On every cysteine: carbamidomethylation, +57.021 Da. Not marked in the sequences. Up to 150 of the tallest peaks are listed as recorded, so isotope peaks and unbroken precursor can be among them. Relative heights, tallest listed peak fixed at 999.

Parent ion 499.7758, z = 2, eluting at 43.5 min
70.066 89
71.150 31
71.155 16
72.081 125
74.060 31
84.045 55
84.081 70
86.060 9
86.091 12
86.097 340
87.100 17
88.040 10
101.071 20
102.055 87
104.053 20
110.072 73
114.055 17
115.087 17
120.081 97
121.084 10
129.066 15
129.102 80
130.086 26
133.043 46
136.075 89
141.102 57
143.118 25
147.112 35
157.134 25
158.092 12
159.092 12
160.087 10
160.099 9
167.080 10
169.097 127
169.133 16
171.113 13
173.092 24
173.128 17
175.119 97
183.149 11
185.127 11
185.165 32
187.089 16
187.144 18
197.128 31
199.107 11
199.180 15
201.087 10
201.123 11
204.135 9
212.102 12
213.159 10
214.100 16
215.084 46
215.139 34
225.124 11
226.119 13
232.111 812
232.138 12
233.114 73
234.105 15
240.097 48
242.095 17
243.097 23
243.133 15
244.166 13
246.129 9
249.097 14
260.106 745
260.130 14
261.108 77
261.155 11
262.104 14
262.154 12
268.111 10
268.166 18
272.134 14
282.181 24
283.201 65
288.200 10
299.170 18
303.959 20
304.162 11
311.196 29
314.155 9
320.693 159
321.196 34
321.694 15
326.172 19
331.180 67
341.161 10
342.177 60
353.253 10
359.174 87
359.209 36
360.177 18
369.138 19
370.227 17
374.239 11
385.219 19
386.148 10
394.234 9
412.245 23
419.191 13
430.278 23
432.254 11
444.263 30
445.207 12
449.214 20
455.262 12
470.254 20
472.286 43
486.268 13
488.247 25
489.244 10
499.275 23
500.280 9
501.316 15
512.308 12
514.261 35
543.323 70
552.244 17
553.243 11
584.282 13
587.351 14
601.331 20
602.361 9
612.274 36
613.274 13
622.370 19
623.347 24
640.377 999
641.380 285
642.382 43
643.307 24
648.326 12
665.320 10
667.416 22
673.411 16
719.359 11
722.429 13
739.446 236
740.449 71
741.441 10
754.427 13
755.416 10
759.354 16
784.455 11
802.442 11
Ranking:
1. CVVPALPSR - almost certain, 99%
Modified residues: only the fixed ones
Monoisotopic mass: 997.5379 Da
Mass error: -0.8 ppm
Bonds covered: 6 of 8
Protein match: Nascent polypeptide-associated complex subunit alpha, muscle-specific form (Naca, P70670)
Protein positions: 322-330
Taxon: Mus musculus
Measured neutral mass: 997.537 Da
Peak identities: imm. P = 70.066; imm. V = 72.081; imm. L/I = 86.097; imm. L/I isotope = 87.100; a1 = 133.043; internal PA-CO = 141.102; internal AL-CO = 157.134; y1-NH3 = 158.092; internal PA = 169.097; internal VP-CO = 169.133; y1 = 175.119; internal AL = 185.127; internal VP = 197.128; a2 = 232.111; a2 isotope = 233.114; b2-H2O = 242.095; b2 = 260.106; b2 isotope = 261.108; y2 = 262.154; internal VPA = 268.166; internal PAL = 282.181; y6++ = 320.693; y6++ isotope = 321.196; a3 = 331.180; b3-H2O = 341.161; y3-NH3 = 342.177; b3 = 359.174; b3 isotope = 360.177; y7++ = 370.227; y4-NH3 = 455.262; y4 = 472.286; y5 = 543.323; y6-H2O = 622.370; y6-NH3 = 623.347; y6 = 640.377; y6 isotope = 641.380; y6 2nd isotope = 642.382; y7 = 739.446; y7 isotope = 740.449

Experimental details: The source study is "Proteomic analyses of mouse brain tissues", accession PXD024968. The sample derives from Mus musculus. Enzyme used for proteolysis: trypsin. These are HCD spectra acquired on Q Exactive HF.